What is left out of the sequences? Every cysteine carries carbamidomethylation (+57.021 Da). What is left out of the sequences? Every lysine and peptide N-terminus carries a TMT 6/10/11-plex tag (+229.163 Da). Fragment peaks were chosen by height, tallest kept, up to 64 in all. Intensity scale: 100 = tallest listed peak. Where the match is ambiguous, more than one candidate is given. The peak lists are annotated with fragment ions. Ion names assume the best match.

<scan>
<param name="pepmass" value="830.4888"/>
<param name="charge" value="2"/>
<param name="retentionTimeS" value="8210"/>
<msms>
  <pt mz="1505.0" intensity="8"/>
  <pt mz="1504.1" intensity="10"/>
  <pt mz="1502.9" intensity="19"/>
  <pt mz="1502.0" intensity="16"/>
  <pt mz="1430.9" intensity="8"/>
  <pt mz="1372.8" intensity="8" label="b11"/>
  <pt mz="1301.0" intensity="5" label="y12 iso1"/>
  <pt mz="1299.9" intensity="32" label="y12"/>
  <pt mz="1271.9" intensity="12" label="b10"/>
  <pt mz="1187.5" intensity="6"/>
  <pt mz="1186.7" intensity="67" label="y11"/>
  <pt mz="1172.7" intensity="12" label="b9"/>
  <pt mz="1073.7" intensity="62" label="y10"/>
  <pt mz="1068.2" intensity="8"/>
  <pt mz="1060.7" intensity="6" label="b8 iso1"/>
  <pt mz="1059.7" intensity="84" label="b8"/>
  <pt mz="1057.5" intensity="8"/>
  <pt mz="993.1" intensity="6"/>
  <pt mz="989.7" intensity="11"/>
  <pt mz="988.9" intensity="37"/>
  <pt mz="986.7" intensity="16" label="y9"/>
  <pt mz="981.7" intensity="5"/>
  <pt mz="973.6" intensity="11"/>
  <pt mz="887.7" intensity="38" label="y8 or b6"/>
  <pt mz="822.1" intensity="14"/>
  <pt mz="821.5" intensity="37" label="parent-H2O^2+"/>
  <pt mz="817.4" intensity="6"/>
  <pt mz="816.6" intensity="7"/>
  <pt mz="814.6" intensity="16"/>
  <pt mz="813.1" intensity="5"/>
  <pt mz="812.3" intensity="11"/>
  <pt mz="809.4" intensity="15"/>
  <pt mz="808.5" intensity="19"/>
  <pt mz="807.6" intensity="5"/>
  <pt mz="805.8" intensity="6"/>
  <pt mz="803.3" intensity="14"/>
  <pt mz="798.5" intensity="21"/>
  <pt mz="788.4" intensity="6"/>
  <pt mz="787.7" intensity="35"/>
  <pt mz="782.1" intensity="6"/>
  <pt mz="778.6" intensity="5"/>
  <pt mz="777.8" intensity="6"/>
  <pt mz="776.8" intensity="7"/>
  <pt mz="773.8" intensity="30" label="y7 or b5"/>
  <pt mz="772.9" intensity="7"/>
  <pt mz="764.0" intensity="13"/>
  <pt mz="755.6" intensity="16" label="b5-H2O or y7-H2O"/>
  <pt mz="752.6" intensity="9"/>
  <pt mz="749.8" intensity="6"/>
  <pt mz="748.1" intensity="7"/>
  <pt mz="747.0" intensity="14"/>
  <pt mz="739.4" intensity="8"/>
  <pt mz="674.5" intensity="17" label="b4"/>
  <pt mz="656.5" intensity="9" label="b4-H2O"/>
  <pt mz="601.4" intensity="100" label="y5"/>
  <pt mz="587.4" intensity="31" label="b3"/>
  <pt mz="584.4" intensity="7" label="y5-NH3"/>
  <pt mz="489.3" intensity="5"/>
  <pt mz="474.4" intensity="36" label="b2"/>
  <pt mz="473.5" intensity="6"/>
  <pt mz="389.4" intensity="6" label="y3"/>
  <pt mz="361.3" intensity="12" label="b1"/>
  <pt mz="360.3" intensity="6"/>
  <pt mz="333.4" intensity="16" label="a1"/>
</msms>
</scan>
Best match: MIISVNGDLVTIR
Reliability: 99%
Formula: C70[13C]4H131N18[15N]O21S | Mass error: +2.3 ppm | Matched intensity: 60% | Cleavages seen: 8 of 12 | Protein match: Fatty acid-binding protein, adipocyte (Fabp4, P04117) | Measured neutral mass: 1658.963 Da | Peptide ends: one end was not made by the enzyme | Residues the ladder does not order: V5-D8, I12-R13

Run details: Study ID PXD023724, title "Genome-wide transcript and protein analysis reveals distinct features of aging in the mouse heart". The sample was prepared from Mus musculus. Cross-sectional aging study of hearts from genetically diverse Diversity Outbred mice at 6, 12 and 18 months of age, combining transcriptome and TMT proteome data to find age-related changes and genetic loci modulating them. Ten mice of mixed age and sex were labelled per TMT 10-plex batch, and each batch was fractionated. Peptides were produced with trypsin as the protease. Spectra were recorded on Orbitrap Fusion using CID fragmentation. Fragment masses are of low resolution, good to about 0.5 m/z.